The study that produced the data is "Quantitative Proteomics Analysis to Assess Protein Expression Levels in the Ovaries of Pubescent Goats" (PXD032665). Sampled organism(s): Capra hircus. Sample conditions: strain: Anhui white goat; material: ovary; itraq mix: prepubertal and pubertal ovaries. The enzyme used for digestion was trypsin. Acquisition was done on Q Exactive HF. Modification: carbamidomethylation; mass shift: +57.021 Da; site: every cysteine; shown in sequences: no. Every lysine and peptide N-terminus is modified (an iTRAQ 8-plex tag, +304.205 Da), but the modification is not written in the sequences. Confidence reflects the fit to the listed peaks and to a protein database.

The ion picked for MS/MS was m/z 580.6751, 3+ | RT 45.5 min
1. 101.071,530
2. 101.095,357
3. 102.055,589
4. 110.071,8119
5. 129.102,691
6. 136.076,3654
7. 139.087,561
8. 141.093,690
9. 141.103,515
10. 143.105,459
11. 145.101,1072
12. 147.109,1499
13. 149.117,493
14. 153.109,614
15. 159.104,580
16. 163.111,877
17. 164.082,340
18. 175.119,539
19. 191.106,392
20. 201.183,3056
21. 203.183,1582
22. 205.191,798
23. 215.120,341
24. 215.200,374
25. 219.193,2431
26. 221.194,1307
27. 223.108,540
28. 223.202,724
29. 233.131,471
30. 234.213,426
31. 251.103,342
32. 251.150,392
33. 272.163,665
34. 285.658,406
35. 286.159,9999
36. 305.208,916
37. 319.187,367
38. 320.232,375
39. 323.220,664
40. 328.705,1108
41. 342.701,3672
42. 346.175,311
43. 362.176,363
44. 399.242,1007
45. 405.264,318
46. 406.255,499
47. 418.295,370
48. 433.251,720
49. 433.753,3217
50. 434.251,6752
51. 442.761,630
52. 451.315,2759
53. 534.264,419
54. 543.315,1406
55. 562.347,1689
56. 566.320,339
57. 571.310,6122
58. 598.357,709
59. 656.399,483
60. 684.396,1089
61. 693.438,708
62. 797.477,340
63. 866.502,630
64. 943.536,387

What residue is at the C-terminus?
Lysine (K)

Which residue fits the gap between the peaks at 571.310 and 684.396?
The difference is 113.086, which corresponds to leucine or isoleucine (L/I), residue mass 113.084.

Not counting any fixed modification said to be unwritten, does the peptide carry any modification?
Modifications to report: none.

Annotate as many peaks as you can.
y1 +K = 451.315 | y3 +LE = 693.438 | y5 +SY = 943.536 | b1 +E = 434.251 | b2 +H = 571.310 | b2^2 = 286.159 | b3 +L = 684.396 | b3^2 = 342.701 | b4 +L = 797.477 | b4^2 = 399.242 | b5^2 +S = 442.761 | y2-H2O = 562.347 | b5-H2O = 866.502 | b5-H2O^2 = 433.753 | a1 = 406.255 | a2 = 543.315 | a3 = 656.399 | int(SY-CO) = 223.108 | int(SY) = 251.103 | int(HL) = 251.150 | immonium E = 102.055 | immonium H = 110.071 | immonium Y = 136.076 | whole tag = 305.208

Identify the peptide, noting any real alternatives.
1. EHLLSYLEK (99%)

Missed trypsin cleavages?
None present.

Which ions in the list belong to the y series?
y1, y3 and y5.

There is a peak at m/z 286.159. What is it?
The ion at m/z 286.159 is b2^2, corresponding to the first 2 residues (EH), charge 2+.